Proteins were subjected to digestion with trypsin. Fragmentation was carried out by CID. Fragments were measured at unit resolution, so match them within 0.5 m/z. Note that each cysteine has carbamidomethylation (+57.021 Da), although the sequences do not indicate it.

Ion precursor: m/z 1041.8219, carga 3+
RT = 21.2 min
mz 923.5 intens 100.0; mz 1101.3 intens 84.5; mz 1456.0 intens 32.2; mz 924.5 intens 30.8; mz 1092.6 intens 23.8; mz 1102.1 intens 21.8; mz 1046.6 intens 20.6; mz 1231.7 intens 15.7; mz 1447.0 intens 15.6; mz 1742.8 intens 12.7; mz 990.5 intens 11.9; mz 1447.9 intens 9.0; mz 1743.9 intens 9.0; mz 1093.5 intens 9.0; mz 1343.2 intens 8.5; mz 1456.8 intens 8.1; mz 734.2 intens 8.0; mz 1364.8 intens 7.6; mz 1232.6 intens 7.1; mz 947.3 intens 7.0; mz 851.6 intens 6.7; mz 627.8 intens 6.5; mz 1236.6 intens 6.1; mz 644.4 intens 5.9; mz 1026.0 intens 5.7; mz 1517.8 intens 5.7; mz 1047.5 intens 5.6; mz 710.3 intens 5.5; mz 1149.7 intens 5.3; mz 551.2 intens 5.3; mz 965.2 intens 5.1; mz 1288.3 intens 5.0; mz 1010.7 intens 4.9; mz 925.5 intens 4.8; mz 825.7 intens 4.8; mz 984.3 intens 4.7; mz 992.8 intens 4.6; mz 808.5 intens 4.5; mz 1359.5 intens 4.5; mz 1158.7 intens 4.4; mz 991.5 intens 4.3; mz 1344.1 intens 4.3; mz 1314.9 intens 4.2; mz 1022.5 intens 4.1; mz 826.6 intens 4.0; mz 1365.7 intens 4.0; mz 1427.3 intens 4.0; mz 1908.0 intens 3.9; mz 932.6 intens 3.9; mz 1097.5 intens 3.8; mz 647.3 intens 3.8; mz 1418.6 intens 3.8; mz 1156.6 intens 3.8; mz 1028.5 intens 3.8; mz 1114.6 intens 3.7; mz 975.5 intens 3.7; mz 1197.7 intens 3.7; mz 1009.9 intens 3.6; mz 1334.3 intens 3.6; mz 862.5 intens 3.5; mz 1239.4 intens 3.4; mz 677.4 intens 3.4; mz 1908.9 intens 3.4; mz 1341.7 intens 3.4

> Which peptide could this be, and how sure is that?
GRPQGPSQDSSRQPQASQGQPSQSGSGSSPR
Match confidence: 99%

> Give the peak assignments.
y(7) (647.3), y(8) (734.2), b(8) (808.5), y(9) (862.5), b(9) (923.5), b(9)+i (924.5), b(18)(2+) (947.3), b(19)(2+) (975.5), b(10) (1010.7), y(11)-H2O (1028.5), y(11) (1046.6), y(11)+i (1047.5), b(11) (1097.5), y(22)(2+) (1101.3), y(12)-H2O (1156.6), y(23)(2+) (1158.7), y(13) (1231.7), y(13)+i (1232.6), b(12)-NH3 (1236.6), b(24)(2+) (1239.4), y(26)(2+) (1314.9), y(14)-H2O (1341.7), y(27)(2+) (1343.2), y(14) (1359.5), b(13)-NH3 (1364.8), b(13)-NH3+i (1365.7), y(29)-H2O(2+) or y(15) (1447.0), y(29)(2+) (1456.0), y(16) (1517.8), y(18) (1742.8), y(18)+i (1743.9)